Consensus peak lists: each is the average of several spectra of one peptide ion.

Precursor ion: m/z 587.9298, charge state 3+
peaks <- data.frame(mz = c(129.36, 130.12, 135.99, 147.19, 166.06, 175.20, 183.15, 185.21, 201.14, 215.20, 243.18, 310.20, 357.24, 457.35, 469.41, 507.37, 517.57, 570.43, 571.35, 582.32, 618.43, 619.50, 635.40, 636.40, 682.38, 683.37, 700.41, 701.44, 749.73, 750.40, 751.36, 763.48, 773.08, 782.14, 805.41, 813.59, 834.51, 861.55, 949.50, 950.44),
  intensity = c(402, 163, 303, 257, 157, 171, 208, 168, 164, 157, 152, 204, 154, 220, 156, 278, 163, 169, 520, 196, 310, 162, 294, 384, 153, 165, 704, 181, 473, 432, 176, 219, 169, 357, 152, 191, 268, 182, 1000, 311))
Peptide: AQDRFTDDLENM(+15.99)YK - 99%
PTMs: oxidation on M12
Chemical formula: C74H112N20O28S
Theoretical neutral mass: 1760.7676 Da
Intensity explained: 54%
Order not fixed by the main ion series: A1-Q2, D3-F5, T6-D7
Identified fragments:
ion	m/z
immonium Y	135.99
y(1)	147.19
b(2)-NH3	183.15
y(2)	310.20
y(3)	457.35
y(4)	571.35
precursor-H2O^3	582.32
b(5)	618.43
b(5) iso1	619.50
y(5)-H2O	682.38
y(5)-NH3	683.37
y(5)	700.41
y(12)-H2O^2	773.08
y(12)^2	782.14
y(6)	813.59
b(7)	834.51
b(8)	949.50
b(8) iso1	950.44

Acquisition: organism=Zea mays. MS2 fragmentation method: HCD. MS2 resolution: low (0.5 m/z tolerance).